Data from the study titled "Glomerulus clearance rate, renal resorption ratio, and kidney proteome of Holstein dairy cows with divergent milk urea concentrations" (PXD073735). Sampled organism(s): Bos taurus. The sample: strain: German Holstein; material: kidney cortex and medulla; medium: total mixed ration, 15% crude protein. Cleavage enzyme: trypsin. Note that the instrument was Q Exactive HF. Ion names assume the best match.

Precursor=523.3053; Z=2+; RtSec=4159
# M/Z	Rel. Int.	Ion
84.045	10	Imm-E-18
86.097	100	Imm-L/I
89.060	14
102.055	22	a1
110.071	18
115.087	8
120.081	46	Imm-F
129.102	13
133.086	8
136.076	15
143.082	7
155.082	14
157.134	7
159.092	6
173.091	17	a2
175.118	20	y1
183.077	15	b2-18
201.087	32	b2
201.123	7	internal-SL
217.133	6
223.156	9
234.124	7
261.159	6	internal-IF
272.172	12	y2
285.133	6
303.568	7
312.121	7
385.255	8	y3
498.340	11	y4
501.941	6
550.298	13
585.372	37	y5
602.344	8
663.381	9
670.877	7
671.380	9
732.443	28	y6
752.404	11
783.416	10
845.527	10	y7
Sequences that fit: {"EAIFSLLPR": "99%"}
Theoretical neutral mass: 1044.5968 Da
Error: -0.7 ppm
Share of listed intensity explained: 63%
Backbone bonds with an ion: 7 of 8
Protein match: EGF domain-specific O-linked N-acetylglucosamine transferase (EOGT, A0JND3)
Position in protein: 313-321
Protein's organism: Bos taurus